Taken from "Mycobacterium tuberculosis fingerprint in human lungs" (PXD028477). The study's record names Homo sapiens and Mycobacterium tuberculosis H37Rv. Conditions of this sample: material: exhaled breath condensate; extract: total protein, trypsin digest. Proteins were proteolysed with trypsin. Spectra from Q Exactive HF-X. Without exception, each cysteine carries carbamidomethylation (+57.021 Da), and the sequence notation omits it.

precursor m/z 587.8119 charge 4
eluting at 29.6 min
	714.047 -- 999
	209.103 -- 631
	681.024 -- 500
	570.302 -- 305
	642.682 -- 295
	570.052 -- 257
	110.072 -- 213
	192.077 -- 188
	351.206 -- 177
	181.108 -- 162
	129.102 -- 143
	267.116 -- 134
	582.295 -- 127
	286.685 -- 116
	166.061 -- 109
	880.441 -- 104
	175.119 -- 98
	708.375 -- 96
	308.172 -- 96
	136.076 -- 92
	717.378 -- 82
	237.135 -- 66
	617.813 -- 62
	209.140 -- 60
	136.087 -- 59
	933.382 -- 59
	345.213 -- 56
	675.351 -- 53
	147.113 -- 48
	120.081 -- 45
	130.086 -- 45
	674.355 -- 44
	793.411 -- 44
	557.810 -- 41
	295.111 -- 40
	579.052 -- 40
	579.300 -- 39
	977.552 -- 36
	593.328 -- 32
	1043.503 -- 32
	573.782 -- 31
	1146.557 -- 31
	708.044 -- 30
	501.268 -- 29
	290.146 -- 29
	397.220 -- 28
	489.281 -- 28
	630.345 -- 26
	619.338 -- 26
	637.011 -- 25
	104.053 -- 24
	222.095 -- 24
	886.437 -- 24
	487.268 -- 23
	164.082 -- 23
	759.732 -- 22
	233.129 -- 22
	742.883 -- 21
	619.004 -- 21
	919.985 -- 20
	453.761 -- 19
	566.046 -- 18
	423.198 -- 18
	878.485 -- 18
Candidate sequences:
- AHVDALRTHLAPYSDELRQR [very high]
Modified residues: none
Precursor mass error: +1.7 ppm
Matched intensity: 72%
Backbone bonds with an ion: 13 of 19
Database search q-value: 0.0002
Organism: Homo sapiens
Precursor neutral mass: 2347.218 Da
Ion assignments: 110.07 = immonium H, 136.08 = immonium Y, 175.12 = y1, 181.11 = a2, 209.10 = b2, 209.14 = int. HV-CO, 237.14 = int. HV, 286.69 = y4 2+, 308.17 = b3, 351.21 = y5 2+, 423.20 = b4, 501.27 = b9 2+, 557.81 = b10 2+, 570.05 = y19 4+, 570.30 = y19 4+ M+1, 573.78 = y9-NH3 2+, 582.30 = y9 2+, 593.33 = b11 2+, 617.81 = y10 2+, 619.00 = y15 3+, 619.34 = y15 3+ M+1, 642.68 = y16 3+, 674.36 = y11 2+, 681.02 = y17 3+, 714.05 = y18 3+, 742.88 = y12 2+, 759.73 = y19 3+, 793.41 = y13 2+, 886.44 = y7-NH3, 1146.56 = y9-NH3
Probably mixed in: MYYSAVDPTK, charge 2, m/z 587.78; its peaks: 147.11 = y1, 295.11 = b2, 345.21 = y3, 630.35 = y6, 717.38 = y7, 880.44 = y8, 1043.50 = y9